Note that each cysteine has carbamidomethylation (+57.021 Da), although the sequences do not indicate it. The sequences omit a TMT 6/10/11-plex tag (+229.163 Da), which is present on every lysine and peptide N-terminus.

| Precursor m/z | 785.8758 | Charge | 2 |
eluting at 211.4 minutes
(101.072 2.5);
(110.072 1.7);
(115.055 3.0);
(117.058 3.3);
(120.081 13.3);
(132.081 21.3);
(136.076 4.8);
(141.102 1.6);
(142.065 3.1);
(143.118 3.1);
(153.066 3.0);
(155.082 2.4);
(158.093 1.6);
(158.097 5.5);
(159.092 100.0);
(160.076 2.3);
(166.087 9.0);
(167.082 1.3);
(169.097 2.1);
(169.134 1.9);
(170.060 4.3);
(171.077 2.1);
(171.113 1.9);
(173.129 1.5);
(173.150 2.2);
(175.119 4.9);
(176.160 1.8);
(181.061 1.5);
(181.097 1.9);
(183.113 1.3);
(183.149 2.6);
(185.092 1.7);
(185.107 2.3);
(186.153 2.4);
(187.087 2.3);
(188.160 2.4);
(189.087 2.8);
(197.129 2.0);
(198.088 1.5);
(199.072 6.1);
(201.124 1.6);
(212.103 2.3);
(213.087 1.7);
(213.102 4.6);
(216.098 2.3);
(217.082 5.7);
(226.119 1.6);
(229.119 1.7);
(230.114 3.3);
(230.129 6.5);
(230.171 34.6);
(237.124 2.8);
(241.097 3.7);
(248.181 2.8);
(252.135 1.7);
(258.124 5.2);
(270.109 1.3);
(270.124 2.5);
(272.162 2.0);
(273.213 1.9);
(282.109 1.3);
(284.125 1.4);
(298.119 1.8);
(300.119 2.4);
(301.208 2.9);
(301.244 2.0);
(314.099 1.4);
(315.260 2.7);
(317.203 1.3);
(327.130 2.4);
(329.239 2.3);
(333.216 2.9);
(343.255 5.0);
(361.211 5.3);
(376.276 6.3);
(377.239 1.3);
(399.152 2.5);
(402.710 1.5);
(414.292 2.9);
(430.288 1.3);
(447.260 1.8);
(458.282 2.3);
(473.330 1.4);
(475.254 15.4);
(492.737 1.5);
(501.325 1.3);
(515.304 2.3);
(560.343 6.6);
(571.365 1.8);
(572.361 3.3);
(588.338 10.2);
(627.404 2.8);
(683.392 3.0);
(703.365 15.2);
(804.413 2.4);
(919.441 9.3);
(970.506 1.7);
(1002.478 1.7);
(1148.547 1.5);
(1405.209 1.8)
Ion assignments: 166.09 y1, 237.12 y2, 361.21 b1, 475.25 b2, 588.34 b3, 703.37 b4, 804.41 b5, 919.44 b6, 1148.55 b8, 1002.48 b7-H2O, 333.22 a1, 447.26 a2, 560.34 a3, 189.09 internal-DT-CO, 199.07 internal-DT-H2O, 201.12 internal-ID-CO, 212.10 internal-TQ-H2O, 217.08 internal-DT, 229.12 internal-ID, 230.11 internal-TQ, 230.13 internal-WA-CO, 258.12 internal-WA, 101.07 imm. Q, 120.08 imm. F, 159.09 imm. W, 230.17 cleaved tag
Suggested sequence: MNIDTDTQWAF (0.99)
Calculated mass: 1569.7336 Da | Precursor mass error: +2.2 ppm | Share of listed intensity explained: 58% | Backbone bonds with an ion: 9 of 10 | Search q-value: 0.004 | Peptide ends: one end was not made by the enzyme | Order not fixed by the main ion series: T7-Q8

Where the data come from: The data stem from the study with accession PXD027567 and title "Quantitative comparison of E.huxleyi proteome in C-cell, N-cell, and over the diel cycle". The biological source of the sample is Emiliania huxleyi. The proteins were cleaved with trypsin. These are HCD spectra acquired on Q Exactive HF.